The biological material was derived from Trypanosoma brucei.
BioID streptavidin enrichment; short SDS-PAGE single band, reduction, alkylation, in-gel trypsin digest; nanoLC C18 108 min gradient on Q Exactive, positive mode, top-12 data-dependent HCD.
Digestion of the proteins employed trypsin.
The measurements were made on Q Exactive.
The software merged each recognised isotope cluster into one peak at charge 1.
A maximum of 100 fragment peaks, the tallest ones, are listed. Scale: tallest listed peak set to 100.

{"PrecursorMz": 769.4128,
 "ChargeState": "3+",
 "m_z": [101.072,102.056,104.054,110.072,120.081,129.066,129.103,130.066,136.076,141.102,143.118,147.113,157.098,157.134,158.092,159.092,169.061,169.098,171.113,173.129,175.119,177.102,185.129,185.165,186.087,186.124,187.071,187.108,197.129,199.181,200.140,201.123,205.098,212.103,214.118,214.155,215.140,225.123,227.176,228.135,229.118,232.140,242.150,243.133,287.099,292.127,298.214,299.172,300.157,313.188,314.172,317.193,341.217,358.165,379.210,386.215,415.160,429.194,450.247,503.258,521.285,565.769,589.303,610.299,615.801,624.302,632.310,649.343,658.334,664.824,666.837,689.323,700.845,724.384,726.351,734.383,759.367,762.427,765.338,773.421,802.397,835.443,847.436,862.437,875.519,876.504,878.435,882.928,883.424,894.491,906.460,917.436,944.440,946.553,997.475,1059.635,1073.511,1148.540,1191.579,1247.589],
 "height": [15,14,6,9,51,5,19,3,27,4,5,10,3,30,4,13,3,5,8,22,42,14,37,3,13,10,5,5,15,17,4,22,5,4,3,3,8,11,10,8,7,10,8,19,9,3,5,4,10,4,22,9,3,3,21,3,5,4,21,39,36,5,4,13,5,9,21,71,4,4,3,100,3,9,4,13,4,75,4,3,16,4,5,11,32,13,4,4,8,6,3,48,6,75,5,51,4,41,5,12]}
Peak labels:
immonium Q: 101.072
immonium F: 120.081
internal GV-CO: 129.103
internal GV: 157.098
internal IA-CO: 157.134
y(1)-NH3: 158.092
y(1): 175.119
a(2): 177.102
internal IA: 185.129
internal QG: 186.087
internal LL-CO: 199.181
internal VQ-CO: 200.140
b(2): 205.098
internal LQ-CO: 214.155
internal LL: 227.176
internal VQ: 228.135
y(2): 232.140
internal LQ: 242.150
internal GND: 287.099
b(3): 292.127
internal IAL: 298.214
internal LQA: 313.188
y(3): 379.210
internal QGND: 415.160
y(4): 450.247
y(5): 521.285
b(11)-H2O 2+: 565.769
b(12)-NH3 2+: 615.801
b(12) 2+: 624.302
y(6)-NH3: 632.310
y(6): 649.343
b(7): 734.383
y(7): 762.427
b(8): 862.437
y(8): 875.519
y(9): 946.553
y(10): 1059.635
b(11): 1148.540
b(12): 1247.589
Candidate: GFSTK[+57.0215]GVQGNDVIALLQAAFGR
Conf.: 70%